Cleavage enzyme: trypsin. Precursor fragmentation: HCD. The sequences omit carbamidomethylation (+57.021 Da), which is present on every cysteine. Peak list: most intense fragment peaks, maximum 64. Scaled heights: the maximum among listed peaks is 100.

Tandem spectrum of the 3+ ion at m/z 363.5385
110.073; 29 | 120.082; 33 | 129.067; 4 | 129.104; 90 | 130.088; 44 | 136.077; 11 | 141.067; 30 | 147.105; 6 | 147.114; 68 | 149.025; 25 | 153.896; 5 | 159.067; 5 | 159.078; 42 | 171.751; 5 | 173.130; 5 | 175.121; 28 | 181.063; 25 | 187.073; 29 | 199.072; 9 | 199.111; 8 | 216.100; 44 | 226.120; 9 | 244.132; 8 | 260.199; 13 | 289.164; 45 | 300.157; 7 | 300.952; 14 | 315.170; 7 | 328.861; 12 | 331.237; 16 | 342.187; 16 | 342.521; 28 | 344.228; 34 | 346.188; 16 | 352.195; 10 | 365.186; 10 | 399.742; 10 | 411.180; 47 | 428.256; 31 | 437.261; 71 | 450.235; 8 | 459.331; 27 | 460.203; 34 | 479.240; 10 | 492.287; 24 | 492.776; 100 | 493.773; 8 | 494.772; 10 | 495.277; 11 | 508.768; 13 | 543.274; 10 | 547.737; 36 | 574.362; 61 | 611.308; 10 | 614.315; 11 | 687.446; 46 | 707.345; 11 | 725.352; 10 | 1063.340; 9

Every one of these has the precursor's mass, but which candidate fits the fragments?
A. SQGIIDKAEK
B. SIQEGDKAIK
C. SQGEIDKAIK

SQGEIDKAIK, candidate C.

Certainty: 99%
Annotated peaks: 492.776 (y9-NH3²⁺), 129.104 (y1-H2O), 437.261 (y8²⁺), 147.114 (y1), 574.362 (y5), 687.446 (y6), 216.100 (b2), 130.088 (y1-NH3), 159.078 (internal-GE-CO), 344.228 (y6²⁺), 428.256 (y8-H2O²⁺), 187.073 (internal-GE), 459.331 (y4), 492.287 (y9-H2O²⁺), 331.237 (y3), 260.199 (y2), 399.742 (y7-H2O²⁺), 199.072 (b2-NH3), 244.132 (internal-DK), 300.157 (internal-GEI), 315.170 (internal-DKA)